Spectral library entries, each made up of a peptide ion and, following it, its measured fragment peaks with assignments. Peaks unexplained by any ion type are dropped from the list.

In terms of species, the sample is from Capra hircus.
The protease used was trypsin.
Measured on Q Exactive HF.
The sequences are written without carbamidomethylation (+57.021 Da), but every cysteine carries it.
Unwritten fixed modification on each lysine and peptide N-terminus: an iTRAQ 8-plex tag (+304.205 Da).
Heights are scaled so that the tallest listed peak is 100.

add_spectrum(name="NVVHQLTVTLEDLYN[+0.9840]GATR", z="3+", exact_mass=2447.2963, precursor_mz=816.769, peaks={101.07: (15, "imm(Q)"), 110.07: (100, "imm(H)"), 175.12: (16, "y1"), 187.14: (8, "internal-LT-CO"), 215.14: (7, "internal-LT"), 266.13: (21, "internal-HQ"), 377.73: (43, "b4 2+"), 387.20: (6, "y4-NH3"), 404.23: (97, "y4"), 419.25: (49, "b1"), 441.76: (74, "b5 2+"), 489.78: (5, "b6-NH3 2+"), 490.33: (13, "a2"), 498.30: (15, "b6 2+"), 501.24: (9, "y5-H2O"), 502.22: (8, "y5-NH3"), 518.32: (56, "b2"), 519.24: (26, "y5"), 539.82: (38, "b7-H2O 2+"), 548.82: (11, "b7 2+"), 589.39: (9, "a3"), 617.39: (79, "b3"), 639.87: (12, "b9-H2O 2+"), 682.32: (12, "y6"), 726.45: (9, "a4"), 754.45: (33, "b4"), 795.40: (22, "y7"), 882.51: (7, "b5"), 910.44: (6, "y8"), 1253.60: (9, "y11")})
Confidence: very strong

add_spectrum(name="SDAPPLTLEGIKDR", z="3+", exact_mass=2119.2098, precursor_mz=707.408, peaks={175.12: (44, "y1"), 305.21: (23, "tag ion"), 308.20: (10, "internal-PPL"), 392.24: (14, "b1"), 446.78: (10, "y5 2+"), 507.27: (89, "b2"), 578.30: (100, "b3"), 675.36: (21, "b4"), 723.43: (20, "y10 2+"), 771.96: (46, "y11 2+"), 885.48: (8, "b6"), 892.54: (35, "y5"), 1003.58: (8, "y6-H2O"), 1021.57: (20, "y6"), 1134.68: (19, "y7"), 1235.72: (21, "y8"), 1348.81: (11, "y9"), 1445.85: (32, "y10")})
Confidence: very strong

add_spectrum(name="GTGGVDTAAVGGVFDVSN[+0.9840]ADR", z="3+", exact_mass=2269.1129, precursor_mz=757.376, peaks={129.10: (11, "internal-GV-CO"), 157.10: (8, "internal-GV"), 158.09: (10, "y1-NH3"), 171.11: (8, "internal-AV"), 175.12: (62, "y1"), 214.12: (14, "internal-GGV"), 263.10: (7, "internal-FD"), 273.12: (8, "y2-NH3"), 290.15: (6, "y2"), 361.18: (100, "y3"), 362.23: (12, "b1"), 458.20: (6, "y4-H2O"), 459.18: (8, "y4-NH3"), 463.28: (11, "b2"), 476.21: (19, "y4"), 520.30: (9, "b3"), 563.24: (20, "y5"), 577.32: (54, "b4"), 662.31: (37, "y6"), 676.39: (43, "b5"), 777.35: (16, "y7"), 791.42: (50, "b6"), 874.45: (33, "b7-H2O"), 892.47: (21, "b7"), 924.41: (23, "y8"), 935.51: (6, "a8"), 945.50: (9, "b8-H2O"), 963.50: (28, "b8"), 1034.54: (39, "b9"), 1080.50: (8, "y10"), 1137.52: (27, "y11"), 1236.59: (6, "y12"), 1247.66: (7, "b12")})
Confidence: very strong